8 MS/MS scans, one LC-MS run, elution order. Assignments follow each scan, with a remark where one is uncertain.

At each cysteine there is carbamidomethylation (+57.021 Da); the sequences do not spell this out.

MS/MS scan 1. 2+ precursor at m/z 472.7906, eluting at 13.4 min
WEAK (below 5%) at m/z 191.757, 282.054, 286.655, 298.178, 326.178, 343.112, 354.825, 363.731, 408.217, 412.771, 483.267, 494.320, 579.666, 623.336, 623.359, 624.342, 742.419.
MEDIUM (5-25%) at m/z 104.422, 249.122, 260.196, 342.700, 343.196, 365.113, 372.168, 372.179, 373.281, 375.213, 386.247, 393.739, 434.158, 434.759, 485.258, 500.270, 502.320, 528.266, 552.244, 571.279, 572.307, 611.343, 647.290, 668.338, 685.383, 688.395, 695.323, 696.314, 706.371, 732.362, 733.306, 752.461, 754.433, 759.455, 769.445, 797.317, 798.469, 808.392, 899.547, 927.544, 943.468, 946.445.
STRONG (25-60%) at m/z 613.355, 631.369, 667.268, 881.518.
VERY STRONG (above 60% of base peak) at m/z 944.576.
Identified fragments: no assignments
Top hit: unknown

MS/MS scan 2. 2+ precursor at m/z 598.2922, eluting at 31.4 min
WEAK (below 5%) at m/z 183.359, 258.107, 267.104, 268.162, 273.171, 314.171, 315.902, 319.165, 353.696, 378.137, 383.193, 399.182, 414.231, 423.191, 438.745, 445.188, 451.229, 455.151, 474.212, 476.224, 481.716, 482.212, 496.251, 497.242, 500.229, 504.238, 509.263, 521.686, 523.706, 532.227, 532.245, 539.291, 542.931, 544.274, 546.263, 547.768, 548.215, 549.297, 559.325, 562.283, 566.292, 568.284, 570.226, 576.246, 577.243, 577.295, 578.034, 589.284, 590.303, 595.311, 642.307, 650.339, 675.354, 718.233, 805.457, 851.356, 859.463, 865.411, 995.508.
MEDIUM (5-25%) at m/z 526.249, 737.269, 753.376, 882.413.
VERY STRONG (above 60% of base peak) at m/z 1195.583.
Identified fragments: no assignments
Top hit: none found

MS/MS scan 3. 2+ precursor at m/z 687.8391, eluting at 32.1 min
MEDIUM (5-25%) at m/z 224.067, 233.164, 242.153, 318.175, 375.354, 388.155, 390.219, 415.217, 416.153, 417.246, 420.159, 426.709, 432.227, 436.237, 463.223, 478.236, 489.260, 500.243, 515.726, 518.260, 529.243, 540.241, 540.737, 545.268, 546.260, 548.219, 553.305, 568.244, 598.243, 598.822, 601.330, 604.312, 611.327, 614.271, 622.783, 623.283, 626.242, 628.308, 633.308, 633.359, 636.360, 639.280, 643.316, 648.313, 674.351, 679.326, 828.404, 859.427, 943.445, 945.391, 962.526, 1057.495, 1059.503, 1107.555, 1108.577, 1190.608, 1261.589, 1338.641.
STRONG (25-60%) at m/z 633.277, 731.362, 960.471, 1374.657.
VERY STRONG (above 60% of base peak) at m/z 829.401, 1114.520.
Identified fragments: no assignments
Top hit: not identified

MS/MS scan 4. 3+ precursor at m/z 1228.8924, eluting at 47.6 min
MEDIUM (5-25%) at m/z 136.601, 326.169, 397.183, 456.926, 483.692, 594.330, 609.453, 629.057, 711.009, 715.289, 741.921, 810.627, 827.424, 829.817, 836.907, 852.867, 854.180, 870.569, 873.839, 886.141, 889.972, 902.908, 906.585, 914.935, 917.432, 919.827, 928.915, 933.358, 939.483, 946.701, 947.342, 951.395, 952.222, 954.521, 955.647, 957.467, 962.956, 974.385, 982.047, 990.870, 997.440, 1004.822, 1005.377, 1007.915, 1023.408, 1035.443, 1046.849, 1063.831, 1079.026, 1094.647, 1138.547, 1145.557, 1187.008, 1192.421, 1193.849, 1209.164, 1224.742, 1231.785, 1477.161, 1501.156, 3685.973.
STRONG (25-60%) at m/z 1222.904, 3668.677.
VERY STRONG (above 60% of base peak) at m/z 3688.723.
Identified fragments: no assignments
Top hit: none found

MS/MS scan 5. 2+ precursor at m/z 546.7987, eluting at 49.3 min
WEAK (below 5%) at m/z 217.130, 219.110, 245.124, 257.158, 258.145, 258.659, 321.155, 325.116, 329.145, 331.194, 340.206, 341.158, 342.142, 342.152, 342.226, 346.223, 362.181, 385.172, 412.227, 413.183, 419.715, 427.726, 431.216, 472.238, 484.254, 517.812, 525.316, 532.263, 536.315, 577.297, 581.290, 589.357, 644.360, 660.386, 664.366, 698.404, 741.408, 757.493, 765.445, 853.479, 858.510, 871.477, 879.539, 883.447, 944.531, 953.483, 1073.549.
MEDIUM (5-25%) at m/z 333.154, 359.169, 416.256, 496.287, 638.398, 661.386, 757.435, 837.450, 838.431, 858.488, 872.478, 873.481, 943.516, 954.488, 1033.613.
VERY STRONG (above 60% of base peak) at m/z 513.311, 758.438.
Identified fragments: no assignments
Top hit: no reliable match
Some peaks fit a peptide that may have been co-isolated: FANPFPAAVR [z=2] - 333.15 is b3 | 513.31 is y5 | 660.39 is y6 | 757.44 is y7 | 871.48 is y8

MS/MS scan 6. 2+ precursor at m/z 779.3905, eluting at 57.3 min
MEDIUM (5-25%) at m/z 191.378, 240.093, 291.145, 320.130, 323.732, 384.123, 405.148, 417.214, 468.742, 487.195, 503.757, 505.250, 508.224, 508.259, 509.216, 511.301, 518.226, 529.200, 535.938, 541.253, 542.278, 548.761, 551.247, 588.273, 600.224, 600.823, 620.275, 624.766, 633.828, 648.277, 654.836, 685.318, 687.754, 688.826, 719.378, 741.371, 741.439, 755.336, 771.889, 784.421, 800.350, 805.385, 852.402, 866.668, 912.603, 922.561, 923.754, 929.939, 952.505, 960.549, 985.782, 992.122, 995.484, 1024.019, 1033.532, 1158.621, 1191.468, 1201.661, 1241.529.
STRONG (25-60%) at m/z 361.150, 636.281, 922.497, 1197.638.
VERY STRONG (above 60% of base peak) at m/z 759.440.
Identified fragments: 361.15 is b3 | 508.22 is b4 | 636.28 is b5 | 759.44 is y7 | 922.50 is y8 | 1033.53 is y9-NH3 | 1197.64 is y10
Top hit: SLCFQYPPVYVGK
Confidence: fairly high, 90%
PTMs: only the fixed ones
Matched intensity: 33%
Species: Homo sapiens
Residues the ladder does not order: S1-C3, P7-K13

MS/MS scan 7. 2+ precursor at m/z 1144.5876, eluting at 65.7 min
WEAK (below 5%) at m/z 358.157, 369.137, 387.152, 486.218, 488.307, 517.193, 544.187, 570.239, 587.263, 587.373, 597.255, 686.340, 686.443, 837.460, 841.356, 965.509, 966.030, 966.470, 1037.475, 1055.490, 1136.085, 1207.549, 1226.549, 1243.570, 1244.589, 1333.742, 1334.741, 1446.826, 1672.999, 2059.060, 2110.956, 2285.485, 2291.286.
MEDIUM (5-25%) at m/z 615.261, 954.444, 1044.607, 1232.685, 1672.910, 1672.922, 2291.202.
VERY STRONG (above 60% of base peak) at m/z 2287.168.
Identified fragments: no assignments
Top hit: no reliable match

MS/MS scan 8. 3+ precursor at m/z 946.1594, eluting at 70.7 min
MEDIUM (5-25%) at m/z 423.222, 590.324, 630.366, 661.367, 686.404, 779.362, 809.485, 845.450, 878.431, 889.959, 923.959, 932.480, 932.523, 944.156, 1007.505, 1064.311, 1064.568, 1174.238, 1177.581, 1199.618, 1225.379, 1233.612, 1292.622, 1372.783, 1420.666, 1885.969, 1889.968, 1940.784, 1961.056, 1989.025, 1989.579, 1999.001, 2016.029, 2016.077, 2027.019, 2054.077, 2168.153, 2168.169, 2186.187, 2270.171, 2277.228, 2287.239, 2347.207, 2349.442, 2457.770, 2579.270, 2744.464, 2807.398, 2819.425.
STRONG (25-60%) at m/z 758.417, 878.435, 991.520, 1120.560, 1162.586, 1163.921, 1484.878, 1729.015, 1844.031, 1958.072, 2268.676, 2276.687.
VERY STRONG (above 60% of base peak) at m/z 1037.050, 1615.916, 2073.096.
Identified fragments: no assignments
Top hit: no reliable match

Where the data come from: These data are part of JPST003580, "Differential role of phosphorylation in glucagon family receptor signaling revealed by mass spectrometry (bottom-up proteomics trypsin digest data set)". This one is from Homo sapiens. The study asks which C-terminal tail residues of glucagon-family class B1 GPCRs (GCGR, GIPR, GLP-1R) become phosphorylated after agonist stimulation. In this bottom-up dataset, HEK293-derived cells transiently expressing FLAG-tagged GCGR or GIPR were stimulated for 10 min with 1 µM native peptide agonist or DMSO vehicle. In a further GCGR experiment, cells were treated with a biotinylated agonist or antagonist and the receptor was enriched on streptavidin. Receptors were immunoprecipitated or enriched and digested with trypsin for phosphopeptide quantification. Sample conditions: strain: FreeStyle 293-F; material: cells; treatment: biotinylated GCGR agonist; dose: 1 µM; time: 10 min. The digestion used trypsin.